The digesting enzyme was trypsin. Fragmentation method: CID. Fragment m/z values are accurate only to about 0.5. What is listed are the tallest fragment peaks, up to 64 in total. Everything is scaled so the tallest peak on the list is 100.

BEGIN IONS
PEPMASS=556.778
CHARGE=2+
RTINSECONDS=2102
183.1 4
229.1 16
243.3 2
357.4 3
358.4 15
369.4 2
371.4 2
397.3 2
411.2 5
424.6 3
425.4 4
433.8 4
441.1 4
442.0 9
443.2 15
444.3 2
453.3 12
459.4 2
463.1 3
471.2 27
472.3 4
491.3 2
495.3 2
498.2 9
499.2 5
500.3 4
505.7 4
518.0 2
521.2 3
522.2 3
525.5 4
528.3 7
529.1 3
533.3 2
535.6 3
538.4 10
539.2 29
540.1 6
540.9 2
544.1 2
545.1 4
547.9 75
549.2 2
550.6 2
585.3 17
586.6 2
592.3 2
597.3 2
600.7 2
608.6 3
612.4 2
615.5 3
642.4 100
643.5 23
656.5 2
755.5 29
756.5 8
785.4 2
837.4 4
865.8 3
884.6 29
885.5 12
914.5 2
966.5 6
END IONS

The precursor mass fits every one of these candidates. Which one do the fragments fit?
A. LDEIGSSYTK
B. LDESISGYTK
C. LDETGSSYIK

Choose A, LDEIGSSYTK. Matched b and y fragment ions: 15 for A, 9 for B and 9 for C.

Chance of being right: 0.99
Annotated peaks:
b2	229.1
b3	358.4
y3	411.2
y8 2+ or a4	443.2
b4-H2O	453.3
b4	471.2
b4 M+1	472.3
y4	498.2
b5	528.3
parent-H2O 2+	547.9
y5	585.3
b6-H2O	597.3
b6	615.5
y6	642.4
y6 M+1	643.5
y7	755.5
y7 M+1	756.5
a8	837.4
y8	884.6
y8 M+1	885.5
b9	966.5